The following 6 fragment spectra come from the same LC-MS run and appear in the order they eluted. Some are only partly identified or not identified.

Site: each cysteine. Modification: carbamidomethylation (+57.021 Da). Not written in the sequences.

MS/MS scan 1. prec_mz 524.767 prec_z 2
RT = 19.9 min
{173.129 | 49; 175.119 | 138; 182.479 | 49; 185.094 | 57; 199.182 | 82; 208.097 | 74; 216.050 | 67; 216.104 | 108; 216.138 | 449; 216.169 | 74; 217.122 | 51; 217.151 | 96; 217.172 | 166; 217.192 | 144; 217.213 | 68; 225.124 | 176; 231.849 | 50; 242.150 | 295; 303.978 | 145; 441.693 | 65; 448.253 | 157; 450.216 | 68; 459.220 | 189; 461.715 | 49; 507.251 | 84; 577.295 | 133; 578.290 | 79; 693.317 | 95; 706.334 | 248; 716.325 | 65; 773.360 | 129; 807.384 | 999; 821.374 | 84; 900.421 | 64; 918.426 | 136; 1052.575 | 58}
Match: LQTEESSVR
Confidence: very high, 98%
Assigned peaks:
y1	175.119
y4	448.253
y5	577.295
y6	706.334
y7	807.384
b2	242.150
y8-H2O^2	459.220
b2-NH3	225.124

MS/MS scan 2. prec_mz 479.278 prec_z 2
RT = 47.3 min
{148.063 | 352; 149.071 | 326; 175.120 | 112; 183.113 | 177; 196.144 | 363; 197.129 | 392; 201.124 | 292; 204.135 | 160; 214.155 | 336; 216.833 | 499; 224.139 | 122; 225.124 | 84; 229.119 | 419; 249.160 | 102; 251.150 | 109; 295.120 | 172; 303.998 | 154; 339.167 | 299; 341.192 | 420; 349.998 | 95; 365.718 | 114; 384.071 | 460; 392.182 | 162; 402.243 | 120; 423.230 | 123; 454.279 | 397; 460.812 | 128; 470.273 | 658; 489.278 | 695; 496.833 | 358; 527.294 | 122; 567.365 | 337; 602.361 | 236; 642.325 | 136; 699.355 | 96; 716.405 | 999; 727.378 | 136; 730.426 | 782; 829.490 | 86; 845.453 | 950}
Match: QINLSNIR
Confidence: very high, 98%
Assigned peaks:
y1	175.120
y3	402.243
y4	489.278
y5	602.361
y6	716.405
y7	829.490
b2-H2O	224.139
b2-NH3	225.124
b3-NH3	339.167
a2	214.155
precursor-H2O^2	470.273

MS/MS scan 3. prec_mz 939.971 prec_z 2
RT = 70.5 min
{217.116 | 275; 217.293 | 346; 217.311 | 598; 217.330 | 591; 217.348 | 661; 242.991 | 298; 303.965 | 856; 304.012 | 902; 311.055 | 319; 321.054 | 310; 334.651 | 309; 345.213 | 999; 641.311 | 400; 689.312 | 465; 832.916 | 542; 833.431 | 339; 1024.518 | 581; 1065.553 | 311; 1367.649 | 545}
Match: VDPSLLDDPDEGPALPTK
Confidence: low, 60%
Assigned peaks:
y3	345.213
y10	1024.518
y13	1367.649
y16^2	832.916
internal PSLLDD	641.311

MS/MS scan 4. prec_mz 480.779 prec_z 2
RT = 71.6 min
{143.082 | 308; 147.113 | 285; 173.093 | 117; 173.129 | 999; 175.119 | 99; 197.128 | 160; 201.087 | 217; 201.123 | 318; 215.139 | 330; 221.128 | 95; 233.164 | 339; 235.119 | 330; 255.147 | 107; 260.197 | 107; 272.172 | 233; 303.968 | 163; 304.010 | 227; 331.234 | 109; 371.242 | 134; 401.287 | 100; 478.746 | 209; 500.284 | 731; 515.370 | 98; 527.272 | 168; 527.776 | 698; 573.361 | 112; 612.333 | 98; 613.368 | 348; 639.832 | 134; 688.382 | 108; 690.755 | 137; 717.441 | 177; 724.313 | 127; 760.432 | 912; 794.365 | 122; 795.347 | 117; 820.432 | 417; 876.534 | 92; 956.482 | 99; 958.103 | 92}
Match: SIFIEVPR
Confidence: very high, 98%
Assigned peaks:
y1	175.119
y2	272.172
y3	371.242
y4	500.284
y5	613.368
y6	760.432
b2	201.123
y2-NH3	255.147
a2	173.129

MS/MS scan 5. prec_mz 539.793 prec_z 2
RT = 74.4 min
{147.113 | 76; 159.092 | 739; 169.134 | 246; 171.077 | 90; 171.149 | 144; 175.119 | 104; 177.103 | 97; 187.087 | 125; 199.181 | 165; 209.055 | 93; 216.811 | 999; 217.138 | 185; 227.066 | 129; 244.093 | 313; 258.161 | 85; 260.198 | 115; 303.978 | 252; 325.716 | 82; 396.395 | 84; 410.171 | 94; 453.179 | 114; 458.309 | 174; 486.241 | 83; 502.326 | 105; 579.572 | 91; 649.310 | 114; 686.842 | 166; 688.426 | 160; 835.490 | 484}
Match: DQFSVELLK
Confidence: high, 90%
Assigned peaks:
y1	147.113
y2	260.198
y4	502.326
y6	688.426
y7	835.490
b2	244.093
b2-NH3	227.066

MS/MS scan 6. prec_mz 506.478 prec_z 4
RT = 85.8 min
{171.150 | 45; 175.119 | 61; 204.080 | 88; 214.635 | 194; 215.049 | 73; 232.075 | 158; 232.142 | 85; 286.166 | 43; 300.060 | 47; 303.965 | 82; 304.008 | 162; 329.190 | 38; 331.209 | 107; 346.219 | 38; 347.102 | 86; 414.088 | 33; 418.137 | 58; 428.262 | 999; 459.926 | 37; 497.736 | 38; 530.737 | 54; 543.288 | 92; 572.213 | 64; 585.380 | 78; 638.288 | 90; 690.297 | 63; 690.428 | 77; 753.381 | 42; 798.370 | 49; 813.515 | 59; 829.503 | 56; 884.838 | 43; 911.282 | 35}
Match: no reliable match

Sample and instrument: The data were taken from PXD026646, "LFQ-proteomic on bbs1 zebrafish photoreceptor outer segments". The sample material stems from Danio rerio. Study of the role of Bbs1/BBSome in zebrafish photoreceptor outer segment protein composition. Outer segments were mechanically isolated and sucrose-gradient enriched from adult (5 month) zygotic bbs1 mutants and wild-type sibling controls (4 pooled samples each) and analysed by label-free quantitative proteomics. Outer segments isolated from dissected retinae, sucrose gradient enrichment, iST kit digestion (trypsin), iRT spike-in; nanoLC C18 (M-Class) on Q Exactive HF-X, DDA top20 HCD, label-free quantification. Experimental condition: material: photoreceptor outer segments (retina); genotype: bbs1 knockout; time: adult, 5 months; extract: sucrose gradient enriched outer segments. Digestion was done with trypsin. Fragmented using HCD.